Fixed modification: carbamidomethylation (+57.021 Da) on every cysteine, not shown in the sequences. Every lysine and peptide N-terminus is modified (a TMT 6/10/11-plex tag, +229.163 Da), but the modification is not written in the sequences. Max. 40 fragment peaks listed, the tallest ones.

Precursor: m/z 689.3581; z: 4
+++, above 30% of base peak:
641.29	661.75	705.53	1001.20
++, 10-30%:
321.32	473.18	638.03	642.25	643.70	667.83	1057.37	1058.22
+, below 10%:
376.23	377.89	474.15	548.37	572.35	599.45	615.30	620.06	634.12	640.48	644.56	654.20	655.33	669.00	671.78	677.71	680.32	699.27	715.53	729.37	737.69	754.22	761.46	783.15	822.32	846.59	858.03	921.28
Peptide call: GMSHPGEVTATCWAQSALPAPK
Estimated confidence: probable
Calculated mass: 2753.4035 Da
Mass error: -0.1 ppm
Matched intensity: 31%
Bond coverage: 6 of 21
Precursor neutral mass: 2753.403 Da
Residues whose order the peaks leave open: G1-W13, Q15-A17, P19-A20
Fragment matches:
321.32: y4^2
376.23: y1
377.89: y5^2
473.18: y2
474.15: y2+i
641.29: y4
822.32: b13^2
858.03: b14^2
1001.20: b17^2
1057.37: b18^2 or y18^2

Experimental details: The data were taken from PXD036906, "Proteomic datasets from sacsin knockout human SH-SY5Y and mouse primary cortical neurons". The sample under study is from Mus musculus. Peptides were generated by digestion with trypsin. Fragmentation was done with CID. Expect fragment mass errors of up to 0.5 m/z.